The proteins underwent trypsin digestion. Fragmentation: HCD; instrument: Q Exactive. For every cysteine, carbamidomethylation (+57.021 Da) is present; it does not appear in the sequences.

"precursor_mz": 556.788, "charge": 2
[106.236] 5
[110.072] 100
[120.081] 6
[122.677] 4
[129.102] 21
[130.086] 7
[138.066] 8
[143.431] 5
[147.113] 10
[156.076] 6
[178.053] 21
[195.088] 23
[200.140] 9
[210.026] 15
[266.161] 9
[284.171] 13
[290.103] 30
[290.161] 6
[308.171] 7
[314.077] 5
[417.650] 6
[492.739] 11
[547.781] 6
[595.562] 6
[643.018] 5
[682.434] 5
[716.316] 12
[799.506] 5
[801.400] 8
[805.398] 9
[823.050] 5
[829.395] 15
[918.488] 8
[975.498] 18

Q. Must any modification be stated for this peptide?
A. No modifications to list.

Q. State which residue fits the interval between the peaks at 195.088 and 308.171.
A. Here the gap is 113.083, a match for leucine or isoleucine (L/I) with its residue mass of 113.084.

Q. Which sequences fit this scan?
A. HGLFTCIHK (99%)

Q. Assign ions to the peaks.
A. 147.113 y1 | 284.171 y2 | 805.398 y6 | 918.488 y7 | 975.498 y8 | 195.088 b2 | 308.171 b3 | 716.316 b6 | 829.395 b7 | 129.102 y1-H2O | 130.086 y1-NH3 | 266.161 y2-H2O | 290.161 b3-H2O | 801.400 a7 | 547.781 precursor-H2O^2+ | 110.072 imm H | 120.081 imm F

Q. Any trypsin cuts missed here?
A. No missed sites.

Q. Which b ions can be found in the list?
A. b2, b3, b6 and b7.

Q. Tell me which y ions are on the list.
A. y1, y2, y6, y7 and y8.